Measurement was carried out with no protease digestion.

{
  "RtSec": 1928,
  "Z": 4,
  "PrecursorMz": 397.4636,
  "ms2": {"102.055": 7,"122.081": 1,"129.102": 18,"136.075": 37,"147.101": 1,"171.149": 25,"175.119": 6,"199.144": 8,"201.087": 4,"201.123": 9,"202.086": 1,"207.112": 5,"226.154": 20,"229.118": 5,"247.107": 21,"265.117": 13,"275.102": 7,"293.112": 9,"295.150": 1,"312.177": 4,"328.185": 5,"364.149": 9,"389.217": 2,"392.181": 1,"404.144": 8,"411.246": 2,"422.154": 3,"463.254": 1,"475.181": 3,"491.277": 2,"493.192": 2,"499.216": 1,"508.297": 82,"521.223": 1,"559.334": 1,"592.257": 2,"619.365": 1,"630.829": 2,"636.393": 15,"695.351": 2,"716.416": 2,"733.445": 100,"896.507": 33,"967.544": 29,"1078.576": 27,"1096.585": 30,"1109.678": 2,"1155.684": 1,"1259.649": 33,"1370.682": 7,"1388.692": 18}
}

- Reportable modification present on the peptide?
  No modification to report.

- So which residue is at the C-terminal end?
  Residue: arginine (R).

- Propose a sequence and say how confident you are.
  * VVEYEAYPKPVHR	0.99

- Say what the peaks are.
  {"imm E": 102.055, "imm Y": 136.075, "a(2)": 171.149, "y(1)": 175.119, "b(2)": 199.144, "int. EA": 201.087, "int. VE-CO": 201.123, "int. PK": 226.154, "int. VE": 229.118, "int. EY-CO": 265.117, "int. EY-H2O": 275.102, "int. EY": 293.112, "y(2)-NH3": 295.150, "y(2)": 312.177, "b(3)": 328.185, "int. YEA": 364.149, "int. YPK": 389.217, "int. VEY": 392.181, "int. EYE-H2O": 404.144, "y(3)": 411.246, "int. EYE": 422.154, "int. EYEA": 493.192, "y(4)": 508.297, "int. VEYE": 521.223, "int. PKPVH": 559.334, "y(5)-NH3": 619.365, "y(5)": 636.393, "y(6)-NH3": 716.416, "y(6)": 733.445, "y(7)": 896.507, "y(8)": 967.544, "y(9)-H2O": 1078.576, "y(9)": 1096.585, "y(10)": 1259.649, "y(11)-H2O": 1370.682, "y(11)": 1388.692}

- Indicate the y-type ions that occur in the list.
  y1, y2, y3, y4, y5, y6, y7, y8, y9, y10 and y11.

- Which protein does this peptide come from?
  Mast/stem cell growth factor receptor Kit (KIT, P43481), residues 335 to 347; number of other genes with the same peptide: 1.

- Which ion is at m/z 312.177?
  m/z 312.177 is y(2): the last 2 residues (HR), charge 1+.